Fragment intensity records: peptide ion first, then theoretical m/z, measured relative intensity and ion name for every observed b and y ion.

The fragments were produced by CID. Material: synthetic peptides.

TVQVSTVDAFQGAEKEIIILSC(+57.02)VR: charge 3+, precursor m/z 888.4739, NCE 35
(274.187, 30) <y2>; (317.671, 20) <y5²⁺>; (329.182, 50) <b3>; (374.213, 30) <y6²⁺>;
(428.250, 100) <b4>; (430.755, 50) <y7²⁺>; (434.218, 370) <y3>; (487.297, 30) <y8²⁺>;
(515.282, 50) <b5>; (521.250, 680) <y4>; (551.818, 20) <y9²⁺>; (616.330, 70) <b6>;
(634.334, 420) <y5>; (680.387, 80) <y11²⁺>; (715.398, 90) <b7>; (744.416, 70) <y13²⁺>;
(747.418, 410) <y6>; (781.396, 150) <b15²⁺>; (808.445, 120) <y14²⁺>; (830.425, 90) <b8>;
(845.918, 280) <b16²⁺>; (860.502, 620) <y7>; (901.463, 60) <b9>; (902.460, 270) <b17²⁺>;
(917.498, 70) <y16²⁺>; (959.002, 440) <b18²⁺>; (973.586, 130) <y8>; (975.012, 290) <y17²⁺>;
(1015.544, 820) <b19²⁺>; (1024.546, 220) <y18²⁺>; (1048.531, 90) <b10>; (1072.086, 1000) <b20²⁺>;
(1075.070, 200) <y19²⁺>; (1102.629, 70) <y9>; (1115.602, 950) <b21²⁺>; (1118.586, 510) <y20²⁺>;
(1168.120, 390) <y21²⁺>; (1176.589, 60) <b11>; (1195.617, 60) <b22²⁺>; (1232.149, 320) <y22²⁺>;
(1233.611, 90) <b12>; (1245.151, 150) <b23²⁺>; (1281.683, 20) <y23²⁺>; (1304.648, 40) <b13>;
(1433.691, 50) <b14>; (1487.825, 20) <y13>

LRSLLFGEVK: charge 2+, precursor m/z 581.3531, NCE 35
(246.181, 240) <y2>; (270.192, 30) <b2>; (357.224, 50) <b3>; (375.224, 20) <y3>;
(394.245, 10) <b7²⁺>; (432.245, 80) <y4>; (446.761, 140) <y8²⁺>; (458.766, 30) <b8²⁺>;
(470.309, 30) <b4>; (508.300, 30) <b9²⁺>; (524.811, 40) <y9²⁺>; (692.398, 40) <y6>;
(730.461, 150) <b6>; (787.482, 80) <b7>; (805.482, 50) <y7>; (892.514, 100) <y8>;
(916.525, 1000) <b8>; (1015.594, 370) <b9>

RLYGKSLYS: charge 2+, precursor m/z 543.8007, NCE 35
(269.113, 521) <y2>; (270.192, 178) <b2>; (309.690, 41) <b5²⁺>; (353.206, 41) <b6²⁺>;
(382.197, 356) <y3>; (409.748, 233) <b7²⁺>; (433.256, 343) <b3>; (469.229, 384) <y4>;
(490.277, 274) <b4>; (491.279, 945) <b8²⁺>; (618.372, 1000) <b5>; (654.346, 41) <y6>;
(705.404, 205) <b6>; (817.409, 55) <y7>; (818.488, 835) <b7>; (930.493, 41) <y8>

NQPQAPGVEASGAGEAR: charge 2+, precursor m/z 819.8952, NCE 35
(539.257, 100) <b5>; (560.279, 10) <y6>; (647.311, 10) <y7>; (698.844, 1000) <y15²⁺>;
(718.348, 30) <y8>; (762.874, 10) <y16²⁺>; (792.400, 30) <b8>; (847.390, 50) <y9>;
(921.442, 10) <b9>; (1100.533, 420) <y12>; (1171.570, 70) <y13>; (1396.682, 160) <y15>

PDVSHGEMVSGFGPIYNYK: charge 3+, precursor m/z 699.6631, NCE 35
(212.613, 20) <y3²⁺>; (213.087, 30) <b2>; (268.627, 20) <b5²⁺>; (294.145, 20) <y4²⁺>;
(297.138, 30) <b6²⁺>; (310.176, 50) <y2>; (312.155, 40) <b3>; (350.687, 30) <y5²⁺>;
(361.659, 70) <b7²⁺>; (399.187, 400) <b4>; (424.219, 130) <y3>; (427.724, 310) <y7²⁺>;
(476.713, 130) <b9²⁺>; (501.258, 160) <y8²⁺>; (520.229, 200) <b10²⁺>; (529.769, 90) <y9²⁺>;
(536.246, 100) <b5>; (548.740, 170) <b11²⁺>; (573.285, 210) <y10²⁺>; (587.282, 360) <y4>;
(593.268, 190) <b6>; (622.819, 430) <y11²⁺>; (650.785, 650) <b13²⁺>; (688.339, 380) <y12²⁺>;
(722.310, 120) <b7>; (752.861, 60) <y13²⁺>; (755.853, 100) <b15²⁺>; (781.371, 60) <y14²⁺>;
(797.419, 750) <y6>; (837.385, 170) <b16²⁺>; (849.901, 110) <y15²⁺>; (853.351, 260) <b8>;
(854.441, 1000) <y7>; (893.417, 50) <y16²⁺>; (894.406, 130) <b17²⁺>; (942.951, 130) <y17²⁺>;
(952.419, 260) <b9>; (975.938, 120) <b18²⁺>; (1000.465, 100) <y18²⁺>; (1001.509, 210) <y8>;
(1039.451, 120) <b10>; (1058.531, 210) <y9>; (1096.473, 170) <b11>; (1145.563, 270) <y10>;
(1243.541, 90) <b12>; (1244.631, 50) <y11>; (1300.563, 80) <b13>

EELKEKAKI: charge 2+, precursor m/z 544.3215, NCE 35
(259.092, 107) <b2>; (260.197, 93) <y2>; (331.234, 53) <y3>; (372.177, 40) <b3>;
(379.208, 27) <b6²⁺>; (414.727, 27) <b7²⁺>; (415.279, 626) <y7²⁺>; (459.329, 147) <y4>;
(478.774, 1000) <b8²⁺>; (479.800, 427) <y8²⁺>; (588.372, 213) <y5>; (629.314, 53) <b5>;
(716.466, 133) <y6>; (757.409, 40) <b6>; (828.446, 40) <b7>; (829.551, 240) <y7>;
(956.541, 40) <b8>